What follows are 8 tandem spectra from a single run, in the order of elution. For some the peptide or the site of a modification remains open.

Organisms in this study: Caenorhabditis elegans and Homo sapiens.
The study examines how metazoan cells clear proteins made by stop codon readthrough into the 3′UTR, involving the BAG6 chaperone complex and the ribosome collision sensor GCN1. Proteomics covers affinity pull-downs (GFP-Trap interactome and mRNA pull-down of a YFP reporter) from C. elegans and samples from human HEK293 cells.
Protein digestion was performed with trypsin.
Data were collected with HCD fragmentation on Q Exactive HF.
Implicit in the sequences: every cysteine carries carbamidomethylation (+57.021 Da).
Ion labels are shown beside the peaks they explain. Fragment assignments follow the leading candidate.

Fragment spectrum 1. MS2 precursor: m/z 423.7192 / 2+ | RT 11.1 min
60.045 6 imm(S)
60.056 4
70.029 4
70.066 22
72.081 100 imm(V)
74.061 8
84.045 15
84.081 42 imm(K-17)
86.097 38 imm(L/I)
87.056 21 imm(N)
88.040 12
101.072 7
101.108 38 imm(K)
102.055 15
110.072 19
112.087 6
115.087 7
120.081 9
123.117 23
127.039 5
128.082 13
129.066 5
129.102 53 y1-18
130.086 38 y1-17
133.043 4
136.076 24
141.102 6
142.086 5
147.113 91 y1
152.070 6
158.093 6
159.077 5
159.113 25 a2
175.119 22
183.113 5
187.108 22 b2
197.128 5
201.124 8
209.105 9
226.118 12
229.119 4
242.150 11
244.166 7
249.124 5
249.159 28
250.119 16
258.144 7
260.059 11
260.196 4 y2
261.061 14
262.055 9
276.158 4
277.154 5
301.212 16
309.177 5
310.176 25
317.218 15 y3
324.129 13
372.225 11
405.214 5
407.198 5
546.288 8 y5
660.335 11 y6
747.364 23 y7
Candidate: VSNNN(deam)GLK, good; VSNN(deam)NGLK, speculative
Mods: deamidation on N5 | Mass error: -0.5 ppm | Measured neutral mass: 845.424 Da | Residues the ladder does not order: N4-N5

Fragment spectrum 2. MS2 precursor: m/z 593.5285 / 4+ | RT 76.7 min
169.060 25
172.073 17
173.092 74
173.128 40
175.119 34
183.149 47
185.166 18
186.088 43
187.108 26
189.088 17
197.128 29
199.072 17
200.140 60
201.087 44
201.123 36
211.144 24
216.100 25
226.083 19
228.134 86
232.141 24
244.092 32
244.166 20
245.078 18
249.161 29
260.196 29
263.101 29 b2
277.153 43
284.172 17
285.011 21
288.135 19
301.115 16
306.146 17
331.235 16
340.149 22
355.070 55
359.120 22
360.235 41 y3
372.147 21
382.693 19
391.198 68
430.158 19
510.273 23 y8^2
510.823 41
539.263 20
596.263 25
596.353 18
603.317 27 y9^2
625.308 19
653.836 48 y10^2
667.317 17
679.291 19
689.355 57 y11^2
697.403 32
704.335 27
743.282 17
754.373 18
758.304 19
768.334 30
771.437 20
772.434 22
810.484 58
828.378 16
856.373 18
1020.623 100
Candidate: FDVNTGNDEATWQRPYDGRK with an M+2 precursor, speculative; FDVN(deam)TGNDEATWQRPYDGRK with an M+1 precursor, speculative; FDVNTGN(deam)DEATWQRPYDGRK with an M+1 precursor, speculative
Measured neutral mass: 2370.085 Da (M+2 peak)

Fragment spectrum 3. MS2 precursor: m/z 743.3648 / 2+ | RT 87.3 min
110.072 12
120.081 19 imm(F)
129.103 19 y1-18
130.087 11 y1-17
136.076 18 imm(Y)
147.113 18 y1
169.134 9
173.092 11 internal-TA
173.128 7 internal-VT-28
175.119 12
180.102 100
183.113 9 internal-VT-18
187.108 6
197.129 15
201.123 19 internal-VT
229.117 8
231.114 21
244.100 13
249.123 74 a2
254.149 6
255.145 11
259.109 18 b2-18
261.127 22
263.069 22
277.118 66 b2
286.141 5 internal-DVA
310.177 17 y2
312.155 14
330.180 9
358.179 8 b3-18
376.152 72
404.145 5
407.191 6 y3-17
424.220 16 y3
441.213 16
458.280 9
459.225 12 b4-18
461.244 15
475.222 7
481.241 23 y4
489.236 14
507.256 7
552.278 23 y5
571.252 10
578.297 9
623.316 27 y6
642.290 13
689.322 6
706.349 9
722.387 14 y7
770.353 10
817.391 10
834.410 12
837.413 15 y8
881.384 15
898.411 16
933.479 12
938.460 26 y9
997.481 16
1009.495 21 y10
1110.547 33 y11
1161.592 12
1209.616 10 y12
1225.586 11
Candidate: EFVTATDVAAGNYK, firm
Mods: none | Mass error: +0.2 ppm | Measured neutral mass: 1484.715 Da | Residues the ladder does not order: E1-F2

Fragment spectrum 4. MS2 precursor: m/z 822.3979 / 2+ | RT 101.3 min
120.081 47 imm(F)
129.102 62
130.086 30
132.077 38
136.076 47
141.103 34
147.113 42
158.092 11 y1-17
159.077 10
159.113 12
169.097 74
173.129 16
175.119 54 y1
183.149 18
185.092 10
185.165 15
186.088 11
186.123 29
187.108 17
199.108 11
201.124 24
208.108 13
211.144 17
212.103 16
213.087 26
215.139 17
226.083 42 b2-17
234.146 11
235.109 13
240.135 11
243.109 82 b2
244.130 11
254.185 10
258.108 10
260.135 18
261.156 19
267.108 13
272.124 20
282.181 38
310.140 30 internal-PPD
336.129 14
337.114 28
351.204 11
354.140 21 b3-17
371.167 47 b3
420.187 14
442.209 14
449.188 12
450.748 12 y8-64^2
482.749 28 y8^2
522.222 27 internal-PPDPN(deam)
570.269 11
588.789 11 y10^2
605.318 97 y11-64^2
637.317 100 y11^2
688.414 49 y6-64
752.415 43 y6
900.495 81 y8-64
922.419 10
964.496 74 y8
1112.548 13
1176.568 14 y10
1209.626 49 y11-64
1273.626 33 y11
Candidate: NQQPPDPN(deam)GILFM(ox)R, good
Mods: deamidation on N8 and oxidation on M13 | Mass error: +2.4 ppm | Measured neutral mass: 1642.781 Da | Residues the ladder does not order: N1-Q2, P5-D6, P7-N8, G9-M13

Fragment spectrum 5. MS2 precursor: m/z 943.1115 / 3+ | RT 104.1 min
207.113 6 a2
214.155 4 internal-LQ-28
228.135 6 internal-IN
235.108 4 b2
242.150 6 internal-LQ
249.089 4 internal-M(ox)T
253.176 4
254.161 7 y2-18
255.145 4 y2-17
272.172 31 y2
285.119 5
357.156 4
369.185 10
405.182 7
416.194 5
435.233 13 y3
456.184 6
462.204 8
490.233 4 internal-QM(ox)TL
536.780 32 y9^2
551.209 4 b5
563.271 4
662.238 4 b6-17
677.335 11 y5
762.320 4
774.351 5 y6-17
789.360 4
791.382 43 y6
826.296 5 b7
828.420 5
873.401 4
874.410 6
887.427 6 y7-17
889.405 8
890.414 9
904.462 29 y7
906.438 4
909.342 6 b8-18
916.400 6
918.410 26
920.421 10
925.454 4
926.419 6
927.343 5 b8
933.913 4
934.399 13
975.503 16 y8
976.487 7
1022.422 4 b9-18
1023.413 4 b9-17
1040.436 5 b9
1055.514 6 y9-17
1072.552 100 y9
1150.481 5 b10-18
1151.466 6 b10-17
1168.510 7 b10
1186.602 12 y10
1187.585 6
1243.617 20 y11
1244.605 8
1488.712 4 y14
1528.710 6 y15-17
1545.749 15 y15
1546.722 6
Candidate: FSSNDQM(ox)TLQIGSGTGNPAINNQYPR with an M+1 precursor, firm
Mods: oxidation on M7 | Measured neutral mass: 2826.313 Da (M+1 peak) | Residues the ladder does not order: F1-S2, S3-D5, Q6-M7, S13-T15, N22-Q23, P25-R26

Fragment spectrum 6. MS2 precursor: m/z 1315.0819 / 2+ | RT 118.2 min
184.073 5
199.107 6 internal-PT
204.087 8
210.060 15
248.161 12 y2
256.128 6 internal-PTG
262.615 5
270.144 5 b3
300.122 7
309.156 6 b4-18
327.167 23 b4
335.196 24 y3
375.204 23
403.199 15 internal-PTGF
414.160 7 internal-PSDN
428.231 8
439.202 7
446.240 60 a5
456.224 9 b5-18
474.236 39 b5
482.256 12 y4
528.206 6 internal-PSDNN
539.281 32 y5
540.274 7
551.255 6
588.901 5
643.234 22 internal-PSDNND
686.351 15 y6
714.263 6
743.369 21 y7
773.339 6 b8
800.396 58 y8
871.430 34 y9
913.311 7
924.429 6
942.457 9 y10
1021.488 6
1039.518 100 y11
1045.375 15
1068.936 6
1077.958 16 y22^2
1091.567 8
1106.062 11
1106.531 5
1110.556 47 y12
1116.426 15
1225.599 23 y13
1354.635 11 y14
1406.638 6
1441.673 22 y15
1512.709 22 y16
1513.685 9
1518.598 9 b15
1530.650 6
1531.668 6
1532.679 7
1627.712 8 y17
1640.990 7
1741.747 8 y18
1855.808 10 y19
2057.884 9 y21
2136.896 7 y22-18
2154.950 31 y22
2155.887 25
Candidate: APTGFPSDNNDASEDAPAAGGFGFSTK with an M+1 precursor, firm
Mods: none | Measured neutral mass: 2628.149 Da (M+1 peak) | Residues the ladder does not order: A1-T3, S7-D8, T26-K27

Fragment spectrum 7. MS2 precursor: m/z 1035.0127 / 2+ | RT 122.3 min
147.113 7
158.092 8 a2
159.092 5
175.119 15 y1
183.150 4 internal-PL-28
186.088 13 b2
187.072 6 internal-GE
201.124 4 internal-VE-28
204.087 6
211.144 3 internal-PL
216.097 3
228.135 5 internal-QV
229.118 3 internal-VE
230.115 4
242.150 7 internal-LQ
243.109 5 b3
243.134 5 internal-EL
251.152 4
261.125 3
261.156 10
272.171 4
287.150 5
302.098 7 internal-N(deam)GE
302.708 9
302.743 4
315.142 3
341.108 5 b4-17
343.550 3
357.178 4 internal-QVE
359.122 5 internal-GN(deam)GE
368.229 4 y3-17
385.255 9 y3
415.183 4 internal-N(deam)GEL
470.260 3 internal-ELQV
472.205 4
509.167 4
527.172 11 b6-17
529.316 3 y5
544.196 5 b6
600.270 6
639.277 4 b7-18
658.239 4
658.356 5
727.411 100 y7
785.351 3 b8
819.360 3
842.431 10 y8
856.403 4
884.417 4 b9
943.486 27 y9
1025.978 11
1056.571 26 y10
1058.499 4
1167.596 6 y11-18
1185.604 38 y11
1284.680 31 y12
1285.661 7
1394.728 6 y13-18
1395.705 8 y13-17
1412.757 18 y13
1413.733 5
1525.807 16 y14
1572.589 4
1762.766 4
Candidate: NAGN(deam)GELQVEITDPTGSPLR, firm
Mods: deamidation on N4 | Mass error: +1.7 ppm | Measured neutral mass: 2068.011 Da | Residues the ladder does not order: N1-A2, N4-E6, P14-T15, G16-S17, P18-L19

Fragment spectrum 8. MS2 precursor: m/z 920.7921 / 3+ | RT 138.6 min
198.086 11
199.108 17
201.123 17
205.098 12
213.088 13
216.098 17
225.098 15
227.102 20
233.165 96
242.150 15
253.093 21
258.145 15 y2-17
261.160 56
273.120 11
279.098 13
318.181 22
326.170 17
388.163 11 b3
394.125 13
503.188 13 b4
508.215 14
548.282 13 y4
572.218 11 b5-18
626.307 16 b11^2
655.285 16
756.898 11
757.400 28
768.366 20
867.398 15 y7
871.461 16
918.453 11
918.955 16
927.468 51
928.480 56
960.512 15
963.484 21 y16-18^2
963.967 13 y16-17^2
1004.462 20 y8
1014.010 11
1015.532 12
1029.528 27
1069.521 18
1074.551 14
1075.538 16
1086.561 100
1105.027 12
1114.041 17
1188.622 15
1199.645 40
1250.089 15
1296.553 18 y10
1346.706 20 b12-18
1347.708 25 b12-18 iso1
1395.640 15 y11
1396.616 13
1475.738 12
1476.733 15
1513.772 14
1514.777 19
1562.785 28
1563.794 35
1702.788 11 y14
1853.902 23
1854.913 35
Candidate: YSHDSIIQIGHLVYEHGFDCLQK with an M+1 precursor, good
Mods: only the fixed ones | Measured neutral mass: 2759.354 Da (M+1 peak) | Residues the ladder does not order: Y1-H3, S5-I9, G10-H11, Y14-E15, G17-D19, C20-K23